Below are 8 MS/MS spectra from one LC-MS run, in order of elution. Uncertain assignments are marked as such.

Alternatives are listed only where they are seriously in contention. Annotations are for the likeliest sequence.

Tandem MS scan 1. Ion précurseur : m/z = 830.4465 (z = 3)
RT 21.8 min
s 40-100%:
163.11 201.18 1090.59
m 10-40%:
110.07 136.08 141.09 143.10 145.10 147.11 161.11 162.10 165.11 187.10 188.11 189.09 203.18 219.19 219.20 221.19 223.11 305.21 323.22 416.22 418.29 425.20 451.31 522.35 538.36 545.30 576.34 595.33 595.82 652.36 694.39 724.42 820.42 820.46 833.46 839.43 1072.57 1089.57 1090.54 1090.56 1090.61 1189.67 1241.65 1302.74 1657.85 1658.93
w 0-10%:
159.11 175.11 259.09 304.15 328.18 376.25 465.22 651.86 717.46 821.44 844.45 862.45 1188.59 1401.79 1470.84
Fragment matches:
538.36	y2+
576.34	b2+
862.45	b5+
1090.59	b7+
1189.67	b8+
595.33	b8++
1302.74	b9+
1401.79	b10+
820.46	y5-H2O+
821.44	y5-NH3+
844.45	b5-H2O+
1072.57	b7-H2O+
1470.84	b11-H2O+
136.08	Y immonium
Shortlist:
1) (+304.21)-RN(+0.98)GQTLN(+0.98)VLVSYDANSK(+304.21) - uncertain, 40%
2) other - uncertain, 60%

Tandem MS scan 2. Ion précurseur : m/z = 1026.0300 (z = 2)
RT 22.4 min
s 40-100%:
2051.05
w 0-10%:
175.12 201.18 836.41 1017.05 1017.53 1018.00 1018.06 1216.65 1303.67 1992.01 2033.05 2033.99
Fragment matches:
175.12	y1+
836.41	b7+
1017.53	parent-NH3++
2051.05	parent+
Shortlist:
1) RPFYSNAPQEIFIQQGR - uncertain, 60%
2) other - uncertain, 40%

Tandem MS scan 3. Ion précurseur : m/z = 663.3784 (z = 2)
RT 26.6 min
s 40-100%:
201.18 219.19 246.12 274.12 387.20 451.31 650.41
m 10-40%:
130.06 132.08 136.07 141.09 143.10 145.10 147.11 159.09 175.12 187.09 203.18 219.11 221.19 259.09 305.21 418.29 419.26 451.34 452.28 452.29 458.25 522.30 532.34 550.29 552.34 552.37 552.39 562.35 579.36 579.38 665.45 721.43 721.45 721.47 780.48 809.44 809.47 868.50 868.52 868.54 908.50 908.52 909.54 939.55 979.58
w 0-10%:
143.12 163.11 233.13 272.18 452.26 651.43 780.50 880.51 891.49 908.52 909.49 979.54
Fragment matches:
451.31	y1+
579.38	y2+
650.41	y3+
721.45	y4+
868.52	y5+
939.55	y6+
274.12	b2+
387.20	b3+
562.35	y2-NH3+
246.12	a2+
159.09	W immonium
305.21	intact tag
Shortlist:
1) SWLAFAAQK(+304.21) - secure, 99%

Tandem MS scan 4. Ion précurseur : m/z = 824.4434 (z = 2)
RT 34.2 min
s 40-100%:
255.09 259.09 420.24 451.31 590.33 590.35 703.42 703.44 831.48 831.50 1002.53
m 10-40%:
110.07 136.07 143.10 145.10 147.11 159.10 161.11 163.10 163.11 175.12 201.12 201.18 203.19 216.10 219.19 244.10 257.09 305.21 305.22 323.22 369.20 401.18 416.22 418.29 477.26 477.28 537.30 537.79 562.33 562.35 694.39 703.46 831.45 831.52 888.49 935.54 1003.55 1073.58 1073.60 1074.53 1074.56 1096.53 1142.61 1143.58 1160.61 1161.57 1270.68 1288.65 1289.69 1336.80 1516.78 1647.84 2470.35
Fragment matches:
420.24	b1+
477.26	b2+
831.48	b5+
1073.58	b8+
1160.61	b9+
1516.78	b12+
1142.61	b9-H2O+
1143.58	b9-NH3+
562.35	a3+
Shortlist:
1) (+304.21)-DGLLQGNASQN(+0.98)LI - uncertain, 60%
2) (+304.21)-DGLLQGNASQ(+0.98)NLI - outside chance, 20%
3) (+304.21)-DGLLQGN(+0.98)ASQNLI - outside chance, 10%
4) (+304.21)-DGLLQGNASQNLI as its M+1 isotope - outside chance, 5%

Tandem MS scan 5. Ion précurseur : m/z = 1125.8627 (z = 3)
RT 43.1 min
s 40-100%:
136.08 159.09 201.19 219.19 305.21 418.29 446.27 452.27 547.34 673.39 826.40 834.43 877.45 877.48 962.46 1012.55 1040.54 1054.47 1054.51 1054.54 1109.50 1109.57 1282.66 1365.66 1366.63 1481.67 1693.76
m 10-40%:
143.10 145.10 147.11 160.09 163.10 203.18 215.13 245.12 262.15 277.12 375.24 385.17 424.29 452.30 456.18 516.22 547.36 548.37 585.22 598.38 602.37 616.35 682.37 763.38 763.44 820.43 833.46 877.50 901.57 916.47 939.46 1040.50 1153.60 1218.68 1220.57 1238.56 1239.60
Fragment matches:
262.15	y2+
375.24	y3+
446.27	y4+
673.39	y7+
962.46	y9+
1238.56	y11+
1366.63	y12+
1481.67	y13+
418.29	b1+
547.34	b2+
820.43	b5+
877.45	b6+
1040.50	b7+
1153.60	b8+
1282.66	b9+
215.13	y4-NH3++
1220.57	y11-H2O+
616.35	b3-H2O+
1365.66	b10-H2O+
136.08	Y immonium
159.09	W immonium
305.21	intact tag
Shortlist:
1) (+304.21)-IESEGGYIETWNPNN(+0.98)QEFQ(+0.98)C(+57.02)AGVALSR - uncertain, 50%
2) (+304.21)-IESEGGYIETWNPNNQEFQ(+0.98)C(+57.02)AGVALSR as its M+1 isotope - outside chance, 10%
3) (+304.21)-IESEGGYIETWNPNNQEFEC(+57.02)AGVALSR as its M+1 isotope - outside chance, 10%
4) (+304.21)-IESEGGYIETWN(+0.98)PNNQEFQ(+0.98)C(+57.02)AGVALSR - outside chance, 5%
5) other - outside chance, 25%

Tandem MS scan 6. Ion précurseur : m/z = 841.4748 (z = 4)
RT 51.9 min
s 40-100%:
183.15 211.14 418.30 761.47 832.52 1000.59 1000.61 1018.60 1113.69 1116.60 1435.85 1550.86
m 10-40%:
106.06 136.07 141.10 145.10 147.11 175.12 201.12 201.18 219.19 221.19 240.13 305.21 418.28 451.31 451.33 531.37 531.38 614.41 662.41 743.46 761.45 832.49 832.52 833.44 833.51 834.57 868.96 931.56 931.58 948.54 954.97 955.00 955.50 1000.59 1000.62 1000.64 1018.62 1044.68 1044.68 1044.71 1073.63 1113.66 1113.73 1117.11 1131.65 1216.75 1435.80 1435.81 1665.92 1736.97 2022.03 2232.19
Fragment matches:
175.12	y1+
1044.68	y6+
1435.81	y10+
1550.86	y11+
833.44	y12++
868.96	y13++
955.00	y15++
2022.03	y16+
2232.19	y18+
1116.60	y18++
418.30	b1+
531.38	b2+
761.47	b4+
832.52	b5+
931.58	b6+
1018.60	b7+
614.41	b3-H2O+
743.46	b4-H2O+
1000.59	b7-H2O+
1113.69	b8-H2O+
136.07	Y immonium
305.21	intact tag
955.50	y15++ 13C
Shortlist:
1) (+304.21)-LLTEAVSIPIIGDADN(+0.98)GYGNPINLK(+304.21)R - probable, 85%
2) (+304.21)-LLTEAVSIPIIGDADNGYGN(+0.98)PINLK(+304.21)R - outside chance, 10%

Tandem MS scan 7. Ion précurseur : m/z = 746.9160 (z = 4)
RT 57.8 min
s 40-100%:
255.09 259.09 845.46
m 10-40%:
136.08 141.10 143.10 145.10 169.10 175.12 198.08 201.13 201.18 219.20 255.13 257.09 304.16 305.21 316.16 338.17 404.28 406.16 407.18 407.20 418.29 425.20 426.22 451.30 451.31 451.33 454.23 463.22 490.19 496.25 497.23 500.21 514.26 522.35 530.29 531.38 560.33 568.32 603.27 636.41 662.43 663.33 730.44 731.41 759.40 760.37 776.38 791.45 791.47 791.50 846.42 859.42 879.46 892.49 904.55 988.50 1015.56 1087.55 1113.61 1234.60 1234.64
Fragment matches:
451.31	y1+
522.35	y2+
636.41	y3+
418.29	b1+
531.38	b2+
662.43	b3+
791.47	b4+
904.55	b5+
305.21	intact tag
Shortlist:
1) (+304.21)-LLMELIGTPSEADLGFLNENAK(+304.21) as its M+1 isotope - favoured, 70%
2) (+304.21)-LLMELIGTPSEADLGFLNEN(+0.98)AK(+304.21) - outside chance, 5%
3) other - outside chance, 25%

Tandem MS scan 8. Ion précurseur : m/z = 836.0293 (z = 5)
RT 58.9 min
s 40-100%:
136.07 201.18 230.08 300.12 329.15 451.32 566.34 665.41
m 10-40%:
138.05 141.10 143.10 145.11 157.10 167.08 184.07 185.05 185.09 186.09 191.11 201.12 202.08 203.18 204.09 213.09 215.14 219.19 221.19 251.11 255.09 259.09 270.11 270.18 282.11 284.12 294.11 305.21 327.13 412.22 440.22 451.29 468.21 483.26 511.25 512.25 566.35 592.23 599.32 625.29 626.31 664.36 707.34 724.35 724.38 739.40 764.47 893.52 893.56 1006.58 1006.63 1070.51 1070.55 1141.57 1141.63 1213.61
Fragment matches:
451.32	y1+
566.35	y2+
665.41	y3+
764.47	y4+
893.52	y5+
230.08	b2+
329.15	b3+
202.08	a2+
270.11	int(PDG)
282.11	int(PSD-H2O)
300.12	int(PSD)
511.25	int(PDGGLA)
136.07	Y immonium
305.21	intact tag
Shortlist:
1) NDVPDGGLANVAATVMNLHGFVAPSDYETTLIEVVDK(+304.21) - uncertain, 60%
2) other - uncertain, 40%

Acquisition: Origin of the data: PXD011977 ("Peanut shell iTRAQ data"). Sample: Arachis hypogaea. The sample: run type: fraction series; material: shell; extract: high-pH reversed-phase peptide fraction; itraq channels: mixed treatment conditions. Cleavage enzyme: trypsin. The measurements were made on TripleTOF 5600.